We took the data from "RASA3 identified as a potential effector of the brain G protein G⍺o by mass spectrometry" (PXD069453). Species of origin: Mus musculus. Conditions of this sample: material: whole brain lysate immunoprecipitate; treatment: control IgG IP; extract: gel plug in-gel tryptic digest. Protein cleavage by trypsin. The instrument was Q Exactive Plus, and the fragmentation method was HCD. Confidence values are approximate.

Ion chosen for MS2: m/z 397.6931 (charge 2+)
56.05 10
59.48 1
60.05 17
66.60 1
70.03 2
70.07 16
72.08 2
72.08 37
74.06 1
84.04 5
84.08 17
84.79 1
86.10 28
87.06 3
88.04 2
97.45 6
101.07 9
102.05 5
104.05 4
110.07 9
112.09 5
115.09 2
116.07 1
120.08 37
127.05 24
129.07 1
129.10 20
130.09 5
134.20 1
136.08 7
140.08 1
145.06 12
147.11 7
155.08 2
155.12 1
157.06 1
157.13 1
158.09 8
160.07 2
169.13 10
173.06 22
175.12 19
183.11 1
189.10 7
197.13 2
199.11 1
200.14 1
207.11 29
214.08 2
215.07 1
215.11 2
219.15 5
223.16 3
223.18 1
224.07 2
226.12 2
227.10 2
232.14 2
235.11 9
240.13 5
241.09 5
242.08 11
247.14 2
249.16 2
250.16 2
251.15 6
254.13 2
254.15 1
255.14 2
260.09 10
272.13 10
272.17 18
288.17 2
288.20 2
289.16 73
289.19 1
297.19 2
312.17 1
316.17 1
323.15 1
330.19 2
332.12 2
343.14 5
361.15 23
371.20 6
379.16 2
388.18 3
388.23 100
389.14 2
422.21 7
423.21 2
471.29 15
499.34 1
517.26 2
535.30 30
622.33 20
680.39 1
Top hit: GDSFVGGR
Estimated confidence: secure
Other candidates: none close
Formula: C33H51N11O12; Precursor mass error: -0.3 ppm; Explained intensity: 57%; Cleavages seen: 6 of 7; Protein match: Succinate-semialdehyde dehydrogenase, mitochondrial (Aldh5a1, Q8BWF0); Residues: 49-56; Measured neutral mass: 793.372 Da; Residues the ladder does not order: G1-D2
Assigned peaks: 388.23 is y_4, 289.16 is y_3, 72.08 is V immonium, 120.08 is F immonium, 535.30 is y_5, 207.11 is int. SF-CO, 173.06 is b_2, 622.33 is y_6, 175.12 is y_1, 60.05 is S immonium, 145.06 is a_2, 242.08 is b_3-H2O, 260.09 is b_3, 272.13 is y_3-NH3, 235.11 is int. SF, 158.09 is y_1-NH3, 371.20 is y_4-NH3, 219.15 is int. FV-CO, 112.09 is R-NH3 immonium, 389.14 is b_4-H2O, 88.04 is D immonium, 232.14 is y_2, 247.14 is int. FV, 215.11 is y_2-NH3